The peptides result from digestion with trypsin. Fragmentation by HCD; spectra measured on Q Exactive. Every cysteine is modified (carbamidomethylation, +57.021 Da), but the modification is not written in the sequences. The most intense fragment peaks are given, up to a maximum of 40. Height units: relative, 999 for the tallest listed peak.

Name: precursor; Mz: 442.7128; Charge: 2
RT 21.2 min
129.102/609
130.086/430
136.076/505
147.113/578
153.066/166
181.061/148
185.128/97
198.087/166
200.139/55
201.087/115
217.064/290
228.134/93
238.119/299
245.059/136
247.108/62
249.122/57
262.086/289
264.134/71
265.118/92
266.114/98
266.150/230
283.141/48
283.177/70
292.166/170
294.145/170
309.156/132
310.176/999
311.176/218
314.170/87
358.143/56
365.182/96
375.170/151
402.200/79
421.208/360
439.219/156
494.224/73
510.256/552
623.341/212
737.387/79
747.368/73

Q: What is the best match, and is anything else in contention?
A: M[Oxidation]NLAEYK
Chance of being right: 99%

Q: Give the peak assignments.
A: [(129.102, "y1-H2O"), (130.086, "y1-NH3"), (136.076, "Y immonium"), (147.113, "y1"), (185.128, "internal LA"), (198.087, "b2-CH4SO"), (200.139, "internal NL-CO"), (201.087, "internal AE"), (228.134, "internal NL"), (245.059, "b2-NH3"), (262.086, "b2"), (292.166, "y2-H2O"), (310.176, "y2"), (314.170, "internal LAE"), (358.143, "b3-NH3"), (375.170, "b3"), (421.208, "y3-H2O"), (439.219, "y3"), (510.256, "y4"), (623.341, "y5"), (737.387, "y6")]